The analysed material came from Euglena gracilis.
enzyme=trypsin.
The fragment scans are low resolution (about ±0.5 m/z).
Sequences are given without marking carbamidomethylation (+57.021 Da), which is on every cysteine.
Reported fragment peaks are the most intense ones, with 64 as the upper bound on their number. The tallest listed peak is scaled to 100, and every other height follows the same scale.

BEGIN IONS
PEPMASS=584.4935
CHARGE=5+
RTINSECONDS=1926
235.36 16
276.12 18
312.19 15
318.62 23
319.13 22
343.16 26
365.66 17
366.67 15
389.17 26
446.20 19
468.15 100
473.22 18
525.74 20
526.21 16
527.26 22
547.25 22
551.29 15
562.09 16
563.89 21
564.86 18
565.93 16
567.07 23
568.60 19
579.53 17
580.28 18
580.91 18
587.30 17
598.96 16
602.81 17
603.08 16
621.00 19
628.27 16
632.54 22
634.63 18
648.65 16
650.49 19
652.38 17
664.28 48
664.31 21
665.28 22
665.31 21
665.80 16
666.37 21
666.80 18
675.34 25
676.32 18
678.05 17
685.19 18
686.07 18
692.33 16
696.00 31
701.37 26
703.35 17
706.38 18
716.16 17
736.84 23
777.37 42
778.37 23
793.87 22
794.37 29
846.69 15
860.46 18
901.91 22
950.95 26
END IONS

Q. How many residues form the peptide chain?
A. A total of 27 residues.

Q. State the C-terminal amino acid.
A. K, that is, lysine.

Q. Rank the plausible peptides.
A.
1. DTHNPVIIQVSQGGAAFYCGKGVKDEK 99%

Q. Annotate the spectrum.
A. 276.12: y2, 389.17: b7²⁺, 468.15: b4, 602.81: b11²⁺, 664.28: b6, 666.80: b12²⁺, 675.34: y6, 736.84: y13²⁺, 777.37: b7, 778.37: b7 M+1, 793.87: y15²⁺, 860.46: y8, 950.95: y18²⁺

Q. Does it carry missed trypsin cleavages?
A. Yes, 2: after K21 and K24.

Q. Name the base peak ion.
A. m/z 468.15 is assigned as b4, that is, the first 4 residues (DTHN), charge 1+.